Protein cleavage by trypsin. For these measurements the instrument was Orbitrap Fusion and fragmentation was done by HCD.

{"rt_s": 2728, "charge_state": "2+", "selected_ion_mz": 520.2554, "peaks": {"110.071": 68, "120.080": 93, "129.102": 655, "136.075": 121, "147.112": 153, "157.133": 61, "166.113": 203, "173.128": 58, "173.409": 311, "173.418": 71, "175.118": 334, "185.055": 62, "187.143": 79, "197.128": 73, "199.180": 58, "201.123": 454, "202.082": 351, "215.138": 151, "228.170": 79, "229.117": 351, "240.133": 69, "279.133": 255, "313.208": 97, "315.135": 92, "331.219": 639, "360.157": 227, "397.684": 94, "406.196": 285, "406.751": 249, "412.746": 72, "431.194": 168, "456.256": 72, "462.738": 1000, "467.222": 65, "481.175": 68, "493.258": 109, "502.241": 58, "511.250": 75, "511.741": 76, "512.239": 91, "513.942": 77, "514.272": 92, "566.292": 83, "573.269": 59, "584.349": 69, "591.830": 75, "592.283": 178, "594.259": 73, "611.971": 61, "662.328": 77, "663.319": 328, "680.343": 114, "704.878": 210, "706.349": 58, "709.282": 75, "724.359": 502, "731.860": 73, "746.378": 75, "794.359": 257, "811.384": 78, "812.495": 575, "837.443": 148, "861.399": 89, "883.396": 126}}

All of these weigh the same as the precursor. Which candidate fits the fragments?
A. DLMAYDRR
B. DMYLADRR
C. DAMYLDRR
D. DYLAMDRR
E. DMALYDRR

DLMAYDRR, listed as A.

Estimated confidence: very strong, 99%
Assigned peaks:
* 136.075 = imm(Y)
* 175.118 = y1
* 201.123 = a2
* 229.117 = b2
* 313.208 = y2-H2O
* 331.219 = y2
* 360.157 = b3
* 397.684 = y6-NH3 2+
* 406.196 = y6 2+
* 431.194 = b4
* 462.738 = y7 2+
* 481.175 = MAYD internal
* 511.250 = p-H2O 2+
* 511.741 = p-NH3 2+
* 512.239 = p-NH3 2+ isotope
* 592.283 = y4-NH3
* 594.259 = b5
* 662.328 = y5-H2O
* 663.319 = y5-NH3
* 680.343 = y5
* 709.282 = b6
* 794.359 = y6-NH3
* 811.384 = y6